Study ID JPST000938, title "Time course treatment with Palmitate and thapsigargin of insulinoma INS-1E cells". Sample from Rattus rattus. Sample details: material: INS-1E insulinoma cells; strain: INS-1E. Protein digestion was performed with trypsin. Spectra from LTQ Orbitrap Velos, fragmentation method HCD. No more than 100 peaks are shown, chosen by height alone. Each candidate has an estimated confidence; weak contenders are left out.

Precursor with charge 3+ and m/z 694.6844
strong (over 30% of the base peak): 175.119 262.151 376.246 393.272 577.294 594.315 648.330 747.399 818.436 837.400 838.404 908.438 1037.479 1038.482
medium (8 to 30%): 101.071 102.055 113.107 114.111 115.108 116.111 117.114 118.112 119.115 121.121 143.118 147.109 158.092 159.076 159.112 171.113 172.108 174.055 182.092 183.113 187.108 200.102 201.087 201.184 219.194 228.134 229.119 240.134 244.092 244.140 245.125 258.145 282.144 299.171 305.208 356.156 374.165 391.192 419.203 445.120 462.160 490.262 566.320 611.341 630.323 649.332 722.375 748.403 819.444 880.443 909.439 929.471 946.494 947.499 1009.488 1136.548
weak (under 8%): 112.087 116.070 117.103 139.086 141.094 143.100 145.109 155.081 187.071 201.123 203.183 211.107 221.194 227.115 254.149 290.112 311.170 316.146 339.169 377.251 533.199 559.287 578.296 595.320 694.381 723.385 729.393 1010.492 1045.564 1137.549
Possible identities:
  [iTRAQ8plex]-AW[Dioxidation]QDAEVQAVASVESR	highly likely, 90%
Elemental formula: C81[13C]7H140N25[15N]O32; Calculated monoisotopic mass: 2081.0332 Da; Mass error: -0.9 ppm; Backbone bonds with an ion: 15 of 15; From protein: GPRIN family member 3 (Gprin3, A0ABK0LZG4); Location: 361-376; Observed mass: 2081.031 Da
Identified fragments:
175.119 → y1
262.151 → y2
391.192 → y3
490.262 → y4
577.294 → y5
648.330 → y6
747.399 → y7
818.436 → y8
946.494 → y9
1045.564 → y10
376.246 → b1
594.315 → b2
722.375 → b3
837.400 → b4
908.438 → b5
1037.479 → b6
1136.548 → b7
158.092 → y1-NH3
244.140 → y2-H2O
245.125 → y2-NH3
374.165 → y3-NH3
559.287 → y5-H2O
630.323 → y6-H2O
729.393 → y7-H2O
929.471 → y9-NH3
566.320 → a2
880.443 → a5
1009.488 → a6
143.118 → int AV-CO
159.076 → int AS
159.112 → int SV-CO
171.113 → int AV
172.108 → int QA-CO
187.071 → int DA
187.108 → int SV
200.102 → int QA
201.087 → int AE
201.123 → int EV-CO
211.107 → int EV-H2O
228.134 → int VQ
229.119 → int EV
240.134 → int VAS-H2O
244.092 → int QD
258.145 → int VAS
299.171 → int VQA
316.146 → int SVE
462.160 → int W[Dioxidation]QD
533.199 → int W[Dioxidation]QDA
101.071 → imm(Q)
102.055 → imm(E)
112.087 → imm(R-NH3)
305.208 → intact tag
113.107 → tag reporter
114.111 → tag reporter
115.108 → tag reporter
116.111 → tag reporter
117.103 → tag reporter
117.114 → tag reporter
118.112 → tag reporter
119.115 → tag reporter
121.121 → tag reporter
377.251 → b1 13C
578.296 → y5 13C
595.320 → b2 13C
649.332 → y6 13C
723.385 → b3 13C
748.403 → y7 13C
819.444 → y8 13C
838.404 → b4 13C
909.439 → b5 13C
947.499 → y9 13C
1010.492 → a6 13C
1038.482 → b6 13C
1137.549 → b7 13C